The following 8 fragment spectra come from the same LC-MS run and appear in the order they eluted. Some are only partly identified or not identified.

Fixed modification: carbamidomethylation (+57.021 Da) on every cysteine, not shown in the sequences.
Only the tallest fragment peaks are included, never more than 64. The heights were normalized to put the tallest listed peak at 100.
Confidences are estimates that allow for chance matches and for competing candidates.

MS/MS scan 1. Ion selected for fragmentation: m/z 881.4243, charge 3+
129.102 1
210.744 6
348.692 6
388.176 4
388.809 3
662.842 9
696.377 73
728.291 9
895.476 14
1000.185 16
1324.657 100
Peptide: ASAGGAGASAAAGSSATAPSSSAAQPPQAQR isolated at M+1 (60%); anything else (40%)
Observed mass: 2641.251 Da (M+1 peak)
Fragment ions:
129.102 1 none
210.744 6 none
348.692 6 y6 2+
388.176 4 none
388.809 3 none
662.842 9 none
696.377 73 y6
728.291 9 none
895.476 14 y8
1000.185 16 none
1324.657 100 y13

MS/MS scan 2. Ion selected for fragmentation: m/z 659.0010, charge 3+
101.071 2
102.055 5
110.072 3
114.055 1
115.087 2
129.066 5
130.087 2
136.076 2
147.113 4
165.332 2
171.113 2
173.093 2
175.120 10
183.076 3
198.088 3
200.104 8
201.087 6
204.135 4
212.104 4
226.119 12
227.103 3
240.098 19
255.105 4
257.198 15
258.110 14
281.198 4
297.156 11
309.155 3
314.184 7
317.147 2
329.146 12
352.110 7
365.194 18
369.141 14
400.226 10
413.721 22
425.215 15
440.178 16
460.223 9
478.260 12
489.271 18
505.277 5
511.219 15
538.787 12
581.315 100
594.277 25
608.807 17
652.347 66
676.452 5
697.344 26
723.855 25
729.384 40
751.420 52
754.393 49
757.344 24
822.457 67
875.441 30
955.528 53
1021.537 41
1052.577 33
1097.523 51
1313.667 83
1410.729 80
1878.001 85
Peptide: AGEAQAEPQAQAAVAPATHR isolated at M+1 (90%)
Mods: none; Observed mass: 1973.981 Da (M+1 peak); Order taken from the database: A1-G2, Q5-A12, P16-H19
Fragment ions:
101.071 2 a2
102.055 5 imm(E)
110.072 3 imm(H)
114.055 1 none
115.087 2 none
129.066 5 b2
130.087 2 none
136.076 2 none
147.113 4 none
165.332 2 none
171.113 2 none
173.093 2 none
175.120 10 y1
183.076 3 none
198.088 3 none
200.104 8 none
201.087 6 none
204.135 4 none
212.104 4 none
226.119 12 none
227.103 3 none
240.098 19 b3-H2O
255.105 4 none
257.198 15 none
258.110 14 b3
281.198 4 none
297.156 11 internal PQA
309.155 3 none
314.184 7 none
317.147 2 none
329.146 12 b4
352.110 7 none
365.194 18 none
369.141 14 none
400.226 10 none
413.721 22 none
425.215 15 internal PQAQ
440.178 16 b5-NH3
460.223 9 none
478.260 12 none
489.271 18 none
505.277 5 none
511.219 15 b6-NH3
538.787 12 none
581.315 100 y5
594.277 25 none
608.807 17 none
652.347 66 y6
676.452 5 none
697.344 26 none
723.855 25 none
729.384 40 none
751.420 52 y7
754.393 49 none
757.344 24 none
822.457 67 y8
875.441 30 none
955.528 53 none
1021.537 41 none
1052.577 33 none
1097.523 51 none
1313.667 83 none
1410.729 80 none
1878.001 85 none

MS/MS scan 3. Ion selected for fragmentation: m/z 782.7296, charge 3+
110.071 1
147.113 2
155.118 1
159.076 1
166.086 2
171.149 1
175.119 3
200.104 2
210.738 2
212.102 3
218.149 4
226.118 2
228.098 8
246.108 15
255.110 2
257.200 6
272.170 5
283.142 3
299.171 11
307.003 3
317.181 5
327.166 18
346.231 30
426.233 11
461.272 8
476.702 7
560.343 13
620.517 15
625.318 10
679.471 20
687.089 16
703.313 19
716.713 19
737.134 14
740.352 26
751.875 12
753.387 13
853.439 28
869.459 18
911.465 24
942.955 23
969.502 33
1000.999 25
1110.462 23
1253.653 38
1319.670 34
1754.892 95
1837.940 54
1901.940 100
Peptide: SGTVVM[+15.9949]GTQSQSVHEQLVDKAK isolated at M+1 (90%)
Mods: oxidation on M6; Observed mass: 2345.167 Da (M+1 peak); Order taken from the database: G2-T3, G7-L17, D19-K20
Fragment ions:
110.071 1 imm(H)
147.113 2 y1
155.118 1 none
159.076 1 internal GT
166.086 2 none
171.149 1 none
175.119 3 none
200.104 2 none
210.738 2 none
212.102 3 none
218.149 4 y2
226.118 2 none
228.098 8 b3-H2O
246.108 15 b3
255.110 2 none
257.200 6 none
272.170 5 none
283.142 3 none
299.171 11 none
307.003 3 none
317.181 5 none
327.166 18 b4-H2O
346.231 30 none
426.233 11 b5-H2O
461.272 8 y4
476.702 7 none
560.343 13 y5
620.517 15 none
625.318 10 none
679.471 20 none
687.089 16 none
703.313 19 none
716.713 19 none
737.134 14 none
740.352 26 none
751.875 12 none
753.387 13 y21 3+
853.439 28 none
869.459 18 y16-NH3 2+
911.465 24 none
942.955 23 b18 2+
969.502 33 none
1000.999 25 y18 2+
1110.462 23 none
1253.653 38 none
1319.670 34 none
1754.892 95 y16
1837.940 54 y17-CH4SO
1901.940 100 y17

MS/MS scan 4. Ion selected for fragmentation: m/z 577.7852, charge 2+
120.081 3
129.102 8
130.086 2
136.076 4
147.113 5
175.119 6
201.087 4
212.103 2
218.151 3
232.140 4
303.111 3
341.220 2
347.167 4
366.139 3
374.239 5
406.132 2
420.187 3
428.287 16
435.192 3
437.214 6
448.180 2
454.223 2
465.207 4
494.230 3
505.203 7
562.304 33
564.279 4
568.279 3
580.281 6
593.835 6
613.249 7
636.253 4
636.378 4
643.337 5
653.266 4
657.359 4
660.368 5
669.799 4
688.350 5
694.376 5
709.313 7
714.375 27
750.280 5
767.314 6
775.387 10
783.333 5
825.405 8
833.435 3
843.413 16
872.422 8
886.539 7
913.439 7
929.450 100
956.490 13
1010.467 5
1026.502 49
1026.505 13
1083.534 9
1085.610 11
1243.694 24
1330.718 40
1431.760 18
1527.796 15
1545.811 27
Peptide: AGPGD[-18.0106]NVGMNIK (85%); anything else (15%)
Mods: dehydration on D5; Observed mass: 1153.556 Da; Order taken from the database: D5-V7, G8-M9, N10-I11
Fragment ions:
120.081 3 none
129.102 8 y1-H2O
130.086 2 y1-NH3
136.076 4 none
147.113 5 y1
175.119 6 none
201.087 4 none
212.103 2 internal GPG
218.151 3 none
232.140 4 none
303.111 3 internal GMN
341.220 2 none
347.167 4 none
366.139 3 internal PGD[-18.0106]N
374.239 5 y3
406.132 2 none
420.187 3 none
428.287 16 none
435.192 3 none
437.214 6 none
448.180 2 none
454.223 2 none
465.207 4 internal PGD[-18.0106]NV
494.230 3 none
505.203 7 none
562.304 33 y5
564.279 4 none
568.279 3 none
580.281 6 none
593.835 6 none
613.249 7 none
636.253 4 none
636.378 4 none
643.337 5 none
653.266 4 none
657.359 4 none
660.368 5 none
669.799 4 none
688.350 5 none
694.376 5 none
709.313 7 none
714.375 27 none
750.280 5 none
767.314 6 none
775.387 10 none
783.333 5 none
825.405 8 none
833.435 3 none
843.413 16 none
872.422 8 y8
886.539 7 none
913.439 7 none
929.450 100 y9
956.490 13 none
1010.467 5 none
1026.502 49 none
1026.505 13 y10
1083.534 9 y11
1085.610 11 none
1243.694 24 none
1330.718 40 none
1431.760 18 none
1527.796 15 none
1545.811 27 none

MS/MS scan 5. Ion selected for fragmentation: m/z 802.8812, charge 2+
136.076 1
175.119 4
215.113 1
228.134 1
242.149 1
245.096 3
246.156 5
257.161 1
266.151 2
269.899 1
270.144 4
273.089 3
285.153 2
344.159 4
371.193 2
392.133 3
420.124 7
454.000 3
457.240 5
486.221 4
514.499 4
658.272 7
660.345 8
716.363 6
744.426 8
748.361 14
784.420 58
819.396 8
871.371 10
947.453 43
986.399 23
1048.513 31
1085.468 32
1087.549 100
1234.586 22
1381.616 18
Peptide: [+27.9949]-AAVTDATGAASSAAADAR (80%); anything else (20%)
Observed mass: 1603.748 Da
Fragment ions:
136.076 1 none
175.119 4 y1
215.113 1 none
228.134 1 none
242.149 1 a3
245.096 3 none
246.156 5 y2
257.161 1 none
266.151 2 none
269.899 1 none
270.144 4 b3
273.089 3 none
285.153 2 none
344.159 4 y3-NH3
371.193 2 b4
392.133 3 none
420.124 7 none
454.000 3 none
457.240 5 none
486.221 4 b5
514.499 4 none
658.272 7 none
660.345 8 none
716.363 6 none
744.426 8 none
748.361 14 y8
784.420 58 none
819.396 8 y9
871.371 10 none
947.453 43 y11
986.399 23 none
1048.513 31 y12
1085.468 32 none
1087.549 100 none
1234.586 22 none
1381.616 18 none

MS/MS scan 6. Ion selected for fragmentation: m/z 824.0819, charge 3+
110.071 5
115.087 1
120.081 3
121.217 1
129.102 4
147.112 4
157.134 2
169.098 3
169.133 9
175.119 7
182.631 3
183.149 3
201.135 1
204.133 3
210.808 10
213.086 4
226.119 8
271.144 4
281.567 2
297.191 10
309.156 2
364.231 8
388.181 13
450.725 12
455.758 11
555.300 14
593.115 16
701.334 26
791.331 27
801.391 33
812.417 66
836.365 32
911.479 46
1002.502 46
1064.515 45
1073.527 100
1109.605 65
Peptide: AGPVPDGHLNSDLSPTVCHIGLGR isolated at M+1 (40%); AGPVPDGHLN[+0.9840]SDLSPTVCHIGLGR (20%); anything else (40%)
Either deamidation, or the instrument picked a heavier isotope.
Observed mass: 2469.224 Da (M+1 peak)
Fragment ions for the leading candidate:
110.071 5 imm(H)
115.087 1 none
120.081 3 none
121.217 1 none
129.102 4 none
147.112 4 none
157.134 2 none
169.098 3 none
169.133 9 none
175.119 7 y1
182.631 3 none
183.149 3 none
201.135 1 none
204.133 3 none
210.808 10 none
213.086 4 none
226.119 8 b3
271.144 4 none
281.567 2 none
297.191 10 none
309.156 2 none
364.231 8 none
388.181 13 none
450.725 12 none
455.758 11 none
555.300 14 y10 2+
593.115 16 none
701.334 26 none
791.331 27 none
801.391 33 none
812.417 66 y7
836.365 32 none
911.479 46 y8
1002.502 46 none
1064.515 45 y20-NH3 2+
1073.527 100 none
1109.605 65 y10

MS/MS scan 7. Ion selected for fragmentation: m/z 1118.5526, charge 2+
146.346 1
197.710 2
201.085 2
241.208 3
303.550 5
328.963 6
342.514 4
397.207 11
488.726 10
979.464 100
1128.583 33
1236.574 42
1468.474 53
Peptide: AELTVSPTTVEGAPAGAACFSAK isolated at M+1 (60%); anything else (40%)
Observed mass: 2235.091 Da (M+1 peak)
Fragment ions:
146.346 1 none
197.710 2 none
201.085 2 b2
241.208 3 none
303.550 5 none
328.963 6 none
342.514 4 none
397.207 11 b4-H2O
488.726 10 none
979.464 100 y10
1128.583 33 b11
1236.574 42 y13
1468.474 53 none

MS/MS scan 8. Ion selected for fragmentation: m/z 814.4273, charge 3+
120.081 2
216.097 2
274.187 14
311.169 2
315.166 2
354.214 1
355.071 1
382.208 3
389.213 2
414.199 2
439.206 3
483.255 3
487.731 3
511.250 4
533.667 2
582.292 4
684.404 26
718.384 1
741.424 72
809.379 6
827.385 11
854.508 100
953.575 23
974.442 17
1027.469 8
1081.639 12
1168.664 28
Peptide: AEPAAAATTDAGFVSQVIGPVVDVR (90%)
Mods: none; Observed mass: 2440.260 Da; Order taken from the database: A1-A6, T8-G12, F13-V14, P20-V22, V24-R25
Fragment ions:
120.081 2 imm(F)
216.097 2 internal SQ
274.187 14 y2
311.169 2 internal PAAA
315.166 2 internal VSQ
354.214 1 none
355.071 1 none
382.208 3 internal PAAAA
389.213 2 y3
414.199 2 none
439.206 3 none
483.255 3 a6
487.731 3 none
511.250 4 b6
533.667 2 none
582.292 4 b7
684.404 26 y6
718.384 1 none
741.424 72 y7
809.379 6 none
827.385 11 none
854.508 100 y8
953.575 23 y9
974.442 17 none
1027.469 8 b12
1081.639 12 y10
1168.664 28 y11

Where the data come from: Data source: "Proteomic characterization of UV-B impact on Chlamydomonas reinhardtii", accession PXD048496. The sample under study is from Chlamydomonas reinhardtii. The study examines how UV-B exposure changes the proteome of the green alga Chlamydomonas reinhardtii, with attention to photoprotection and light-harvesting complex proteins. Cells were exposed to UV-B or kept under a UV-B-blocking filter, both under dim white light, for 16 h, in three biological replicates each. Experimental condition: material: cells, membrane-enriched pellet; treatment: control (UV-B blocked); time: 16 h; medium: High Salt Medium. Protease used: trypsin. Acquired on Q Exactive HF.